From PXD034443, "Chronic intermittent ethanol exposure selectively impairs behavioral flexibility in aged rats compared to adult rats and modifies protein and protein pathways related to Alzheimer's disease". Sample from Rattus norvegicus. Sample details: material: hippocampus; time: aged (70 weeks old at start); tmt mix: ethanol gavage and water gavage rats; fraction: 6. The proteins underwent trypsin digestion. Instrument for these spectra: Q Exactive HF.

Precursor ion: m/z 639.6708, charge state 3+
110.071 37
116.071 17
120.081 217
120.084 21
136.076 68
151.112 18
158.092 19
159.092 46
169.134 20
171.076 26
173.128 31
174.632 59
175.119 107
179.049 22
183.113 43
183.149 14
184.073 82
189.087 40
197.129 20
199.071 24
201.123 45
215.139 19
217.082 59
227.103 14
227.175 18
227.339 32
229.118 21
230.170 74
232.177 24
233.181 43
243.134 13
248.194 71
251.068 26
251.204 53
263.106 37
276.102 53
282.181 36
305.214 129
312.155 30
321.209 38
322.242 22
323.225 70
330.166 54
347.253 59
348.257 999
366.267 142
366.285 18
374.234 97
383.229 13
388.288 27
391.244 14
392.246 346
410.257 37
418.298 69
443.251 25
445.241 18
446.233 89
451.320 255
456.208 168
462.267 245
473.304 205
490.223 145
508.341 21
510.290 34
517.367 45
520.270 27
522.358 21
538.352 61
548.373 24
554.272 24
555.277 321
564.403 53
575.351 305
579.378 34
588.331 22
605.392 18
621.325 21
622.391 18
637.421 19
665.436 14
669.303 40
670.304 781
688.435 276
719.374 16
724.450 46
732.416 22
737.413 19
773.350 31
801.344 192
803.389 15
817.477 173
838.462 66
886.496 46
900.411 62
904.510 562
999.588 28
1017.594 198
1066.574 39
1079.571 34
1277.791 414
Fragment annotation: 175.119 -> y1 +R; 462.267 -> y4 +STV; 575.351 -> y5 +I; 688.435 -> y6 +L; 817.477 -> y7 +E; 904.510 -> y8 +S; 1017.594 -> y9 +I; 456.208 -> b1 +[TMTpro]-C[Trioxidation]; 555.277 -> b2 +V; 670.304 -> b3 +D; 801.344 -> b4 +M; 900.411 -> b5 +V; 158.092 -> y1-NH3; 445.241 -> y4-NH3; 886.496 -> y8-H2O; 999.588 -> y9-H2O; 773.350 -> a4; 312.155 -> ISE-H2O internal; 330.166 -> ISE internal; 443.251 -> ISEL internal; 305.214 -> tag ion
Likeliest peptide: [TMTpro]-C[Trioxidation]VDMVISELISTVR
Certainty: 90%
Alternatives: none
Modifications: a TMTpro tag on the N-terminus and trioxidation on C1; Precursor error: -0.7 ppm; Share of listed intensity explained: 42%; Bonds covered: 11 of 13; Organism: Rattus norvegicus; Measured neutral mass: 1915.991 Da; Order not shown by the fragments: S11-V13